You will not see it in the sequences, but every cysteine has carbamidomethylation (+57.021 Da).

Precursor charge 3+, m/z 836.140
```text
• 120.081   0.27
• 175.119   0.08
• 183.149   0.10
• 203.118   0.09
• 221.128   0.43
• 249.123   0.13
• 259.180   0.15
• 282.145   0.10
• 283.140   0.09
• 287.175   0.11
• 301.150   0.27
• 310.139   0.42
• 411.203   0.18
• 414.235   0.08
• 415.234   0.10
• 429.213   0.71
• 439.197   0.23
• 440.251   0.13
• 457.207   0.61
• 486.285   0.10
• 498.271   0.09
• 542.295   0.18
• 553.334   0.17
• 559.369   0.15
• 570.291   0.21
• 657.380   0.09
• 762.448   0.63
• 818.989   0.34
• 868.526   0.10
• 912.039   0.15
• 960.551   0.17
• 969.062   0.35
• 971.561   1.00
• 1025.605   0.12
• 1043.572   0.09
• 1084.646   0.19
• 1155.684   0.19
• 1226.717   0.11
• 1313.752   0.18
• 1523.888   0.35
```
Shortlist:
  (pyro)-QPTFINSVLPISAALPSLDQKKR [near certain]
Theoretical neutral mass: 2505.3955 Da
Intensity explained: 90%
Source protein: Acetylcholinesterase collagenic tail peptide (COLQ, Q9Y215)
Protein's organism: Homo sapiens
Order not fixed by the main ion series: Q1-T3, P10-I11, P16-D19, Q20-K22
Annotated peaks:
120.081: F immonium
175.119: y1+
221.128: internal-TF-CO
249.123: internal-TF
282.145: a3+
283.140: internal-NSV-H2O
301.150: internal-NSV
310.139: b3+
414.235: internal-INSV
429.213: a4+
439.197: b4-H2O+
440.251: internal-PISAA
457.207: b4+
486.285: y8++
542.295: a5+
553.334: internal-PISAAL
559.369: y4+
570.291: b5+
657.380: y12++
762.448: y14++
818.989: y15++
868.526: y16++
912.039: y17++
960.551: y18-NH3++
969.062: y18++
971.561: y8+
1025.605: y19++
1084.646: y9+
1155.684: y10+
1226.717: y11+
1313.752: y12+
1523.888: y14+

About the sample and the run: organism=Homo sapiens. Method used for fragmentation: HCD.